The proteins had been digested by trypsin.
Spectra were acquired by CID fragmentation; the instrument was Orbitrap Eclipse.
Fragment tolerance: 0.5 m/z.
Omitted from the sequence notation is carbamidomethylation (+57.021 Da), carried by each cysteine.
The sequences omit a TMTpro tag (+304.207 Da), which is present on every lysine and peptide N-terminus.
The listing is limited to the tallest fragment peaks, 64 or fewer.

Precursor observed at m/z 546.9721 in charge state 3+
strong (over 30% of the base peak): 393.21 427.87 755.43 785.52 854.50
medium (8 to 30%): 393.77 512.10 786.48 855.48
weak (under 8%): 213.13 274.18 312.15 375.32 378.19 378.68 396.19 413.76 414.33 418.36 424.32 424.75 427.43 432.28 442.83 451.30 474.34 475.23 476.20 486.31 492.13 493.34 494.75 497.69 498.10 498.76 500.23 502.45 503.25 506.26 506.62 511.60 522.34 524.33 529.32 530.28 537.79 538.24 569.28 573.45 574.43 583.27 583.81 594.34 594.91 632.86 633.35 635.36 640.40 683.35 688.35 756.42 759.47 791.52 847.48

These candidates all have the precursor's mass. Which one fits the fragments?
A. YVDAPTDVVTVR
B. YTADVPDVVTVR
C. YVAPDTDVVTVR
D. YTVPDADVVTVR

Final answer: B, YTADVPDVVTVR.

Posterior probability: 0.99
Ions assigned:
  375.32 y3+
  474.34 y4+
  573.45 y5+
  688.35 y6+
  785.52 y7+
  393.21 y7++
  442.83 y8++
  569.28 b2+
  640.40 b3+
  755.43 b4+
  854.50 b5+
  427.87 b5++
  632.86 b9++
  475.23 y4+ isotope
  756.42 b4+ isotope
  786.48 y7+ isotope
  855.48 b5+ isotope